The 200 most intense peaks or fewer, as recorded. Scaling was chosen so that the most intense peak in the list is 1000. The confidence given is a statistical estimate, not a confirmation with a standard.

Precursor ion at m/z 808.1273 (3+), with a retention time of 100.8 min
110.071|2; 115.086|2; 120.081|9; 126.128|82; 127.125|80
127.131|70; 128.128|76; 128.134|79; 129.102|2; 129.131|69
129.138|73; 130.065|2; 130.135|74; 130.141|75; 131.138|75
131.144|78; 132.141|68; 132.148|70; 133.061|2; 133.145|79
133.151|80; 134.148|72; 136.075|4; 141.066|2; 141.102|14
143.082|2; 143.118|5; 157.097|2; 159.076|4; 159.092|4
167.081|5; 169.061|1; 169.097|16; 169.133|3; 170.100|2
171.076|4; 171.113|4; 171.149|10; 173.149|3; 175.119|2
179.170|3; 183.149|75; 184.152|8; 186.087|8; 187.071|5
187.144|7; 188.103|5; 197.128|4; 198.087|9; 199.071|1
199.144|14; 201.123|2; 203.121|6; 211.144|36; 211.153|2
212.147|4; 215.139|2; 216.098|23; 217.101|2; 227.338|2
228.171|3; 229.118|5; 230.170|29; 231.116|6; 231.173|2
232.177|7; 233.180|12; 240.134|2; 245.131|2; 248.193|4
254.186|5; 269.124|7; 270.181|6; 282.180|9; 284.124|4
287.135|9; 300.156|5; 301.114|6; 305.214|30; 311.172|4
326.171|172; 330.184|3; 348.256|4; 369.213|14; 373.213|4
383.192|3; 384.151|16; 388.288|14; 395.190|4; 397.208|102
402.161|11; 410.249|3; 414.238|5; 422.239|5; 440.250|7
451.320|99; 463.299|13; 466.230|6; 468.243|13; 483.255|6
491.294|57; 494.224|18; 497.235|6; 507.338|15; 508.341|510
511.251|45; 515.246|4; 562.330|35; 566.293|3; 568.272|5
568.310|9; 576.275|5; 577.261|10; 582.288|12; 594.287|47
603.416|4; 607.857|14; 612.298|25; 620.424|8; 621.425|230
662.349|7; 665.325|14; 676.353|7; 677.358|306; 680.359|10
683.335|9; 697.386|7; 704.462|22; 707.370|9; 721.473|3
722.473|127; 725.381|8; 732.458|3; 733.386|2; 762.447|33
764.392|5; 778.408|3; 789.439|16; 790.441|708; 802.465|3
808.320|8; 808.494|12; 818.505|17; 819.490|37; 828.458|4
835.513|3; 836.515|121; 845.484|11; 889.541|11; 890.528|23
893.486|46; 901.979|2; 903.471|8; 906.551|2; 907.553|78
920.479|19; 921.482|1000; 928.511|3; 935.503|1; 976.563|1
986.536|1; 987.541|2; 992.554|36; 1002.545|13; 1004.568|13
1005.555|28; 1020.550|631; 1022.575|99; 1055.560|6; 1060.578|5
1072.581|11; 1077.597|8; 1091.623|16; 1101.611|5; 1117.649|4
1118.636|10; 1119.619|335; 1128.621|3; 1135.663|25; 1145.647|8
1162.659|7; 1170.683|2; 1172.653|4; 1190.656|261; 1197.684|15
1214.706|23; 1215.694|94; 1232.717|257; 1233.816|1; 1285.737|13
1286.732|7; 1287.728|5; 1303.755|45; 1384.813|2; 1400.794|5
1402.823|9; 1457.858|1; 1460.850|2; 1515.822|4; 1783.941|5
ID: [TMTpro]-WADLMVVAPLDANTLGK[TMTpro] (confident, 99%)
Monoisotopic mass: 2421.3587 Da; Explained intensity: 92%; Bonds covered: 16 of 16; Precursor neutral mass: 2421.360 Da; Order taken from the database: none
Marked peaks: 126.128 [reporter] | 127.125 [reporter] | 127.131 [reporter] | 128.128 [reporter] | 128.134 [reporter] | 129.131 [reporter] | 129.138 [reporter] | 130.135 [reporter] | 130.141 [reporter] | 131.138 [reporter] | 131.144 [reporter] | 132.141 [reporter] | 132.148 [reporter] | 133.145 [reporter] | 133.151 [reporter] | 134.148 [reporter] | 141.102 [int. AP-CO] | 143.118 [int. VA-CO] | 159.076 [int. AD-CO] | 159.092 [Imm-W] | 169.097 [int. AP] | 170.100 [int. AP iso1] | 171.113 [int. VA] | 171.149 [int. VV-CO] | 183.149 [int. PL-CO] | 184.152 [int. PL-CO iso1] | 186.087 [int. AN] | 187.071 [int. AD] | 187.144 [int. TL-CO] | 188.103 [int. NT-CO] | 197.128 [int. TL-H2O] | 198.087 [int. NT-H2O] | 199.144 [int. VV] | 201.123 [int. DL-CO] | 203.121 [int. MV-CO] | 211.144 [int. PL] | 212.147 [int. PL iso1] | 215.139 [int. TL] | 216.098 [int. NT] | 217.101 [int. NT iso1] | 229.118 [int. DL] | 231.116 [int. MV] | 245.131 [int. LM] | 269.124 [int. ANT-H2O] | 270.181 [int. VVA] | 282.180 [int. APL] | 287.135 [int. ANT] | 300.156 [int. ADL] | 301.114 [int. DAN] | 305.214 [whole tag] | 326.171 [int. PLD] | 330.184 [int. MVV] | 397.208 [int. APLD] | 402.161 [int. DANT] | 410.249 [y5-NH3^2] | 451.320 [y1] | 463.299 [a1] | 491.294 [b1] | 508.341 [y2] | 511.251 [int. PLDAN] | 562.330 [b2] | 603.416 [y3-H2O] | 607.857 [y9-H2O^2] | 612.298 [int. PLDANT] | 621.425 [y3] | 677.358 [b3] | 704.462 [y4-H2O] | 722.473 [y4] | 762.447 [a4] | 790.441 [b4] | 818.505 [y5-H2O] | 819.490 [y5-NH3] | 836.515 [y5] | 889.541 [y6-H2O] | 890.528 [y6-NH3] | 893.486 [a5] | 903.471 [b5-H2O] | 907.553 [y6] | 921.482 [b5] | 992.554 [a6] | 1002.545 [b6-H2O] | 1004.568 [y7-H2O] | 1005.555 [y7-NH3] | 1020.550 [b6] | 1022.575 [y7] | 1091.623 [a7] | 1101.611 [b7-H2O] | 1117.649 [y8-H2O] | 1118.636 [y8-NH3] | 1119.619 [b7] | 1135.663 [y8] | 1162.659 [a8] | 1172.653 [b8-H2O] | 1190.656 [b8] | 1214.706 [y9-H2O] | 1215.694 [y9-NH3] | 1232.717 [y9] | 1285.737 [y10-H2O] | 1286.732 [y10-H2O iso1] | 1287.728 [y10-H2O iso2] | 1303.755 [y10] | 1384.813 [y11-H2O] | 1400.794 [b10] | 1402.823 [y11] | 1515.822 [b11] | 1783.941 [b14-H2O]

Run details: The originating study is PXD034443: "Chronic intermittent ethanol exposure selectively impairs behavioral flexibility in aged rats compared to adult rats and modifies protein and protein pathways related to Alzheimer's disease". Sample source (organism): Rattus norvegicus. Sample conditions: material: hippocampus; time: young adult (8 weeks old at start); tmt mix: ethanol gavage and water gavage rats; fraction: 14. The protease here was trypsin. The mass spectrometer used for acquisition was Q Exactive HF.